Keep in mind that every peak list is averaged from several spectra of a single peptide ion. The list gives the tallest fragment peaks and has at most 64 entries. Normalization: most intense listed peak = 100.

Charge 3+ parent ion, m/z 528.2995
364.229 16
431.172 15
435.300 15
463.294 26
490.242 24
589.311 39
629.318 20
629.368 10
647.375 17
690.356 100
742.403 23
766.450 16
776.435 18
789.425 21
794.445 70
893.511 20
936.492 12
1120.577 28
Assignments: {"490.242": "y(4)+", "589.311": "y(5)+ +V", "690.356": "y(6)+ +T", "789.425": "y(7)+ +V", "936.492": "y(8)+ +F", "1120.577": "y(10)+ +PS", "629.318": "y(11)++ +H", "742.403": "y(13)++ +LL", "463.294": "b(4)+", "647.375": "b(6)+ +PS", "794.445": "b(7)+ +F", "893.511": "b(8)+ +V", "629.368": "b(6)-H2O+", "776.435": "b(7)-H2O+", "435.300": "a(4)+", "766.450": "a(7)+", "364.229": "LLH internal", "431.172": "TVDD internal"}
Rank 1: VLLHPSFVTVDDIK
How sure: confident
Close rivals: none
Modified residues: none
Chemical formula: C74H119N17O21
Calculated mass: 1581.8766 Da
Matched intensity: 100%

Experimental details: The sample was prepared from Zea mays. Fragment ions were generated by CID.